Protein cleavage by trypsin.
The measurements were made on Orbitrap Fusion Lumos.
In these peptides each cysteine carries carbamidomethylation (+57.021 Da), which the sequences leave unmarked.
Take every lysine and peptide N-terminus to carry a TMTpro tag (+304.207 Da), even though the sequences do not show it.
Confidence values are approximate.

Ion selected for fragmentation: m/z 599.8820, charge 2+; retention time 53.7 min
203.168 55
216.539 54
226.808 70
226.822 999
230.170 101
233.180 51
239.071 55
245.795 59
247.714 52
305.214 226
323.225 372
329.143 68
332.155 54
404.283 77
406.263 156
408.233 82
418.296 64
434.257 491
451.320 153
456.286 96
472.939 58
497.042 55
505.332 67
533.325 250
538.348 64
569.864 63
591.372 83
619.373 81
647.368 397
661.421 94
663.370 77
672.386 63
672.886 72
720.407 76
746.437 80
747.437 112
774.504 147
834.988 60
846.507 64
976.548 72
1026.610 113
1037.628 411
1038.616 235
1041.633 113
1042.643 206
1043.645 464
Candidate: TVGVIHLR 0.90
Formula: C48[13C]7H96N14[15N]2O13 | Calculated mass: 1197.7518 Da | Cleavages seen: 5 of 7 | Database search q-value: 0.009 | Order not shown by the fragments: G3-V4, L7-R8
Annotated peaks: tag ion at 305.21, b1 at 406.26, y3-NH3 at 408.23, b6²⁺ at 456.29, b2 at 505.33, y4 at 538.35, parent-NH3²⁺ at 591.37, b4 at 661.42, b5 at 774.50